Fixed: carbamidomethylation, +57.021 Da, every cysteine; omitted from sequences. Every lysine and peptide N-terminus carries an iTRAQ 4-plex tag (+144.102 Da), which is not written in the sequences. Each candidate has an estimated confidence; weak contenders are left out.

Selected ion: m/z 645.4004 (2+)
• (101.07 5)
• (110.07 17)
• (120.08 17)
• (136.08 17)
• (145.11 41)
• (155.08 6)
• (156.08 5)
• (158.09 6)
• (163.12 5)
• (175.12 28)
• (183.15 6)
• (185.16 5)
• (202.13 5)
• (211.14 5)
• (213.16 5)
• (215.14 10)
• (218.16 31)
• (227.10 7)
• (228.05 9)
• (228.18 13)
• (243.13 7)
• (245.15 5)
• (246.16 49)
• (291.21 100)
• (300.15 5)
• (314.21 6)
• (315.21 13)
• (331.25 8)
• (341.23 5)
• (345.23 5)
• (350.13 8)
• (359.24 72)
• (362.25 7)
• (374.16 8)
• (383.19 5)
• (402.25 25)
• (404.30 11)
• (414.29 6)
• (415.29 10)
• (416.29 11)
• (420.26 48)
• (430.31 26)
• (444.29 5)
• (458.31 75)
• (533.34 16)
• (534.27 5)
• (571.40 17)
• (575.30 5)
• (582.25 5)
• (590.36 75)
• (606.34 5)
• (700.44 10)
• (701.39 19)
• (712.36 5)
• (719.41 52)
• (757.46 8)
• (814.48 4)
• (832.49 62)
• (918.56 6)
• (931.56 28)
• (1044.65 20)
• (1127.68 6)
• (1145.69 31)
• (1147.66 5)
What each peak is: y1 +K at 291.21; y2 +E at 420.26; y3 +L at 533.34; y4 +G at 590.36; y5 +E at 719.41; y6 +L at 832.49; y7 +V at 931.56; y8 +L at 1044.65; b1 +T at 246.16; b2 +L at 359.24; b3 +V at 458.31; b4 +L at 571.40; b5 +E at 700.44; b6 +G at 757.46; y2-18 at 402.25; y5-18 at 701.39; y6-18 at 814.48; b2-18 at 341.23; a1 at 218.16; a2 at 331.25; a3 at 430.31; internal-LV-28 at 185.16; internal-LV at 213.16; internal-LE-28 at 215.14; internal-LE at 243.13; internal-LEG at 300.15; whole tag at 145.11
Top candidate: TLVLEGLEK [near certain]
Modified residues: only the fixed ones
Formula: C53[13C]6H104N12[15N]2O17
Theoretical neutral mass: 1288.7846 Da
Precursor error: +1.3 ppm
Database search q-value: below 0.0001
Species: Mus musculus
Measured neutral mass: 1288.786 Da

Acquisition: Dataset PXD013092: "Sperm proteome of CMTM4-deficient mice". The sample analysed here came from Mus musculus. Recorded for this sample: material: sperm; itraq mix: Cmtm4 knockout and wild type. Proteolytic enzyme: trypsin. Acquired on Q Exactive.